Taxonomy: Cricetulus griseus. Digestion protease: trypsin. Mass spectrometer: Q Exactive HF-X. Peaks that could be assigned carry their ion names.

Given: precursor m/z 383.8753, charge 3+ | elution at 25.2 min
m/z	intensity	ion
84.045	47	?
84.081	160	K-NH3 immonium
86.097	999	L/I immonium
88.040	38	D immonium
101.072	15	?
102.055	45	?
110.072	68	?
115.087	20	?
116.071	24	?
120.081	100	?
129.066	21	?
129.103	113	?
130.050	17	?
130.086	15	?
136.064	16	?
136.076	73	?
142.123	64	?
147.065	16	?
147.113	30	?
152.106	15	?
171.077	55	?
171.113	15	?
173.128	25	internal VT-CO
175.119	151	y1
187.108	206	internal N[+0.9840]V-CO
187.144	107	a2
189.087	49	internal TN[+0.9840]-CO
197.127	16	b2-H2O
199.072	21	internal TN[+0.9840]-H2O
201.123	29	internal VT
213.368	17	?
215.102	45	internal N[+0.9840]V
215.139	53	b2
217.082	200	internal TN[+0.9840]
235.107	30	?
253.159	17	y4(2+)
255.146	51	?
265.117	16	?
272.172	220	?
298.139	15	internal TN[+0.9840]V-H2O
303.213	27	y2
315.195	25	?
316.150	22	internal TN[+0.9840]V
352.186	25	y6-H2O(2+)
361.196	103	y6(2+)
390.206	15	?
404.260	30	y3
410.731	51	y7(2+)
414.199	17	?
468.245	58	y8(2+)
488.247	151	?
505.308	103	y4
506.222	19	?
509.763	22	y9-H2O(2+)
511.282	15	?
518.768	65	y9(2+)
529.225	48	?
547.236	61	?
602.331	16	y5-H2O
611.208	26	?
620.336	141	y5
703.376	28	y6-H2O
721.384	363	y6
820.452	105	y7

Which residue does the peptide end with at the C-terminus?
That is arginine (R).

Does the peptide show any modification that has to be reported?
Yes - deamidation on N3.

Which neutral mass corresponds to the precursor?
That works out to 1148.604 Da: (m/z − 1.00728) × 3.

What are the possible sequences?
ITN[+0.9840]VTDTTKR (almost certain, 99%)

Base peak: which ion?
The peak at m/z 86.097 belongs to L/I immonium, i.e. the immonium ion of leucine or isoleucine.

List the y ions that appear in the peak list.
y1, y2, y3, y4, y5, y6, y7, y8 and y9.

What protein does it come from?
Tyrosine-protein phosphatase non-receptor type substrate 1 (I79_017158, G3I1A6), residues 100 to 109 (shared; other genes: 1).